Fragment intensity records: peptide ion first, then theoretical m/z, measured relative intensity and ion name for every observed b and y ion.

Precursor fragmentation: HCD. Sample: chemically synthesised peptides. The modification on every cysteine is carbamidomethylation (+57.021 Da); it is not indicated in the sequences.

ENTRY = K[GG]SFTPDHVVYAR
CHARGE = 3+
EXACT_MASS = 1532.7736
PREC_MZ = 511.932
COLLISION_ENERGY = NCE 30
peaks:
175.119=12 y1, 246.156=3 y2, 330.177=9 b2, 372.711=36 y6^2,
409.219=26 y3, 430.225=3 y7^2, 464.220=30 b7^2, 477.246=8 b3,
478.751=83 y8^2, 508.288=100 y4, 513.754=7 b8^2, 529.275=48 y9^2,
563.288=2 b9^2, 578.293=11 b4, 602.809=29 y10^2, 607.356=55 y5,
646.325=73 y11^2, 680.338=2 b11^2, 744.415=15 y6, 790.373=18 b6,
859.442=7 y7, 927.432=6 b7, 956.495=36 y8, 1057.542=3 y9
$$$$

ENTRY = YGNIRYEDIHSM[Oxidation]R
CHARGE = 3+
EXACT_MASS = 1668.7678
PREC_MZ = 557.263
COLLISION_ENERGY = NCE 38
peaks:
175.119=18 y1, 221.092=10 b2, 273.626=32 y4^2, 330.168=10 y5^2,
335.135=8 b3, 409.186=25 y3, 506.230=1 b8^2, 546.245=15 y4,
604.320=8 b5, 631.302=1 b10^2, 659.329=3 y5, 668.327=1 y10^2,
725.349=1 y11^2, 753.860=9 y12^2, 774.356=3 y6, 896.426=7 b7,
1011.453=100 b8, 1124.537=10 b9
$$$$

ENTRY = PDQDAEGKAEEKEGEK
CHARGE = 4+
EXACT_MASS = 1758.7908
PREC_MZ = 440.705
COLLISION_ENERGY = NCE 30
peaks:
147.113=33 y1, 213.087=27 b2, 276.155=4 y2, 295.661=7 y5^2,
333.177=32 y3, 341.146=34 b3, 349.849=3 y9^3, 360.182=21 y6^2,
368.856=33 y10^3, 424.703=4 y7^2, 435.549=19 y12^3, 456.173=100 b4,
456.707=4 b9^2, 460.222=43 y8^2, 462.219=54 y4, 473.891=5 y13^3,
476.548=5 b13^3, 516.578=4 y14^3, 521.228=13 b10^2, 524.269=14 y9^2,
527.210=32 b5, 538.569=7 b15^3, 552.780=90 y10^2, 554.920=15 y15^3,
590.314=16 y5, 617.302=38 y11^2, 652.820=37 y12^2, 656.252=12 b6,
710.334=72 y13^2, 713.274=6 b7, 719.357=15 y6, 848.400=13 y7,
919.437=34 y8, 1104.553=4 y10
$$$$

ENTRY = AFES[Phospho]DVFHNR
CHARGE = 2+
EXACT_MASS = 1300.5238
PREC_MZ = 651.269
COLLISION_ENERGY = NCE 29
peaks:
175.119=20 y1, 219.113=47 b2, 289.162=48 y2, 348.155=7 b3,
426.221=58 y3, 542.216=7 y8^2, 573.289=100 y4, 615.751=15 y9^2,
630.181=14 b5, 672.358=41 y5, 787.385=22 y6, 954.383=14 y7,
1083.426=5 y8
$$$$